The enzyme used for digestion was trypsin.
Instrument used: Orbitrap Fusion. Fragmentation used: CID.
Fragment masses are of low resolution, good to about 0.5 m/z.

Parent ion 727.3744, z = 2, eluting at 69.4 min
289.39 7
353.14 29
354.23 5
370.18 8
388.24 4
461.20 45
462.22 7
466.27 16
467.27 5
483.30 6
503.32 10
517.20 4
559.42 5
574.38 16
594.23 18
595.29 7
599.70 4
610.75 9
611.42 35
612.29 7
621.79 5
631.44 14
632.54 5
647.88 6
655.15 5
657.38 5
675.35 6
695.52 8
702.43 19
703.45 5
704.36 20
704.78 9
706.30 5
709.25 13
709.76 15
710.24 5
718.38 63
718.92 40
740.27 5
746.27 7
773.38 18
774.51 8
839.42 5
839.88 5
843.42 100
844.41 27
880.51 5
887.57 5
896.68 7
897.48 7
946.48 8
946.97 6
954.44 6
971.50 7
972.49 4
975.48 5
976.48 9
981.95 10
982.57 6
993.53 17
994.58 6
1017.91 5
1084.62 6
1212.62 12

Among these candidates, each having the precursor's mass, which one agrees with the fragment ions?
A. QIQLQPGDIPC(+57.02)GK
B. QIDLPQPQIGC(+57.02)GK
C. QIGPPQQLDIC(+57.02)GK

The answer is A.

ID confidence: near certain
Assigned peaks: y4 (461.20), y5 (574.38), y7 (746.27), y8 (843.42), y9 (971.50), y10 (1084.62), y11 (1212.62), b3 (370.18), b4 (483.30), b5 (611.42), b8 (880.51), b9 (993.53), y9-NH3 (954.44), b3-NH3 (353.14), b4-NH3 (466.27), b5-NH3 (594.23), b9-H2O (975.48), b9-NH3 (976.48), p-H2O++ (718.38), b3-NH3 iso1 (354.23), y4 iso1 (462.22), b4-NH3 iso1 (467.27), b5-NH3 iso1 (595.29), b5 iso1 (612.29), y8 iso1 (844.41), y9 iso1 (972.49), b9 iso1 (994.58)